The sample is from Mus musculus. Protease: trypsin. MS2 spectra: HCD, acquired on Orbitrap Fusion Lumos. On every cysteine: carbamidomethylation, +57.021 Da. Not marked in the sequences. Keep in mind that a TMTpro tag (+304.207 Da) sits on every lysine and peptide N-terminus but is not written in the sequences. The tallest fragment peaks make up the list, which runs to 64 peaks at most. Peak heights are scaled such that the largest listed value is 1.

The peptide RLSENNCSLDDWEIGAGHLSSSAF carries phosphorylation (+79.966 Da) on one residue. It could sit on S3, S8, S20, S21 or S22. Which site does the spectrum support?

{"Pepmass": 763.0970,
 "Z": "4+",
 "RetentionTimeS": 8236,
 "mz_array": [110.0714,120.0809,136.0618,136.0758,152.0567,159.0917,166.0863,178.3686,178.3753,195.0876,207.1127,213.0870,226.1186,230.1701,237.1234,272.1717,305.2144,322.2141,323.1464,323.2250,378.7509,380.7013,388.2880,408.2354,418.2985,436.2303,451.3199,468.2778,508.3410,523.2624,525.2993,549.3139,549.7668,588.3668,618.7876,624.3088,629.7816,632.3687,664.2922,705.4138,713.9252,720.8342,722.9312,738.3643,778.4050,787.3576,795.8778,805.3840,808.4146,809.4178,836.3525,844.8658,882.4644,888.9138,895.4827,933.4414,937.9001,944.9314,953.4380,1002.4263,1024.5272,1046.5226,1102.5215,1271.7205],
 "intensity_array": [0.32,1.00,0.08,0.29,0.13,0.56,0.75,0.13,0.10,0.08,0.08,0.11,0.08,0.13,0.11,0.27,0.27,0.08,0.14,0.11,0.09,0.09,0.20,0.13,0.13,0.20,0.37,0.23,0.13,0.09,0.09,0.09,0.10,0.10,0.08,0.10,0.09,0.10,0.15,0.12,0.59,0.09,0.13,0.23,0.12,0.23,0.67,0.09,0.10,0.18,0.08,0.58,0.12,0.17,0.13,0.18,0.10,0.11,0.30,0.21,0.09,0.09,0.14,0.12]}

The site turns out to be S3: RLS(+79.97)ENNCSLDDWEIGAGHLSSSAF. b6++ at 549.7668 and b7++ at 629.7816 can be matched with the modification on S3, but not with it on S8. Modification at S3 explains b11++ at 844.8658, y10+ at 933.4414 and b13++ at 1002.4263; modification at S20 does not. Checked against b11++ at 844.8658, y10+ at 933.4414 and b13++ at 1002.4263: S3 fits, no fit for S21.

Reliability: high
Fragment assignments: 110.0714 (imm H); 120.0809 (imm F); 159.0917 (imm W); 166.0863 (y1+); 195.0876 (internal GH); 237.1234 (y2+); 305.2144 (tag ion); 322.2141 (b3-H3PO4++); 323.1464 (internal GAGH); 549.7668 (b6++); 624.3088 (b8-H3PO4++); 629.7816 (b7++); 664.2922 (b8-H2O++); 720.8342 (b9-H2O++); 738.3643 (b10-H3PO4++); 787.3576 (b10++); 795.8778 (b11-H3PO4++); 805.3840 (y8+); 836.3525 (b11-NH3++); 844.8658 (b11++); 888.9138 (b12-H3PO4++); 933.4414 (y10+); 937.9001 (b12++); 953.4380 (b13-H3PO4++); 1002.4263 (b13++); 1046.5226 (y11+); 1102.5215 (b17-H3PO4++)